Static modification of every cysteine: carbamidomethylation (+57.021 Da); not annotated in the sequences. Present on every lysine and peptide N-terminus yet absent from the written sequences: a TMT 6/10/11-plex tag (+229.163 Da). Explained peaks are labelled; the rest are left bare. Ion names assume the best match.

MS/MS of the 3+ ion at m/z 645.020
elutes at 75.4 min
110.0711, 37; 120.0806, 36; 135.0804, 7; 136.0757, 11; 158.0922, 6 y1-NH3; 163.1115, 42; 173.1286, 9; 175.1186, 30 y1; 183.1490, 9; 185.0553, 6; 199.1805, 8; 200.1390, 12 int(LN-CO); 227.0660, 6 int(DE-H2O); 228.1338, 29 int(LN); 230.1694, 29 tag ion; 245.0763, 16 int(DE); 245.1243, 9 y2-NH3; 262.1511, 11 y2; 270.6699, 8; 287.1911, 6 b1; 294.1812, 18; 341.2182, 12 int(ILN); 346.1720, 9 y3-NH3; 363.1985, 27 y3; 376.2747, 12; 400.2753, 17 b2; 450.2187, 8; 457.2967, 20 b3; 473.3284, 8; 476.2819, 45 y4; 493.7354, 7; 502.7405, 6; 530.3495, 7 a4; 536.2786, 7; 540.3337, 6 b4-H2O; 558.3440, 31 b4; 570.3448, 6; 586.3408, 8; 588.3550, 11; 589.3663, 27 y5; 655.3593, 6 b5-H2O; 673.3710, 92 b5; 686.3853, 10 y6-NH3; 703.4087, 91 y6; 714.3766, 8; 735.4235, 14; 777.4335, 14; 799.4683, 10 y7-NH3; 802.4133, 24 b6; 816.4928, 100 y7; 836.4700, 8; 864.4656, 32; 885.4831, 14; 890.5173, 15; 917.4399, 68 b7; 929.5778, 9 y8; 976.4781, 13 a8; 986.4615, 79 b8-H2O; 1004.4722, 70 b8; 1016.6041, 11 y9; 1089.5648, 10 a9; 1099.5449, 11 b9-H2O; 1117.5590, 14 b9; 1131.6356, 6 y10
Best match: GLGTDEDSILNLLTSR
How sure: 0.99
Mods: only the fixed ones
Chemical formula: C79[13C]4H142N21[15N]O30
Monoisotopic mass: 1932.0367 Da
Matched intensity: 73%
Bond coverage: 15 of 15
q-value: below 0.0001
Taxon: Mus musculus
Precursor neutral mass: 1932.038 Da
Residues the ladder does not order: none

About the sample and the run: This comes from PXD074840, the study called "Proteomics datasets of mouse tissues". Sample source (organism): Mus musculus. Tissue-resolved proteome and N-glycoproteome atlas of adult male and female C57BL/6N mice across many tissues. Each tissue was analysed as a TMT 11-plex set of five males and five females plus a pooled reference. Protease used: trypsin. Measured on Orbitrap Exploris 240 (HCD).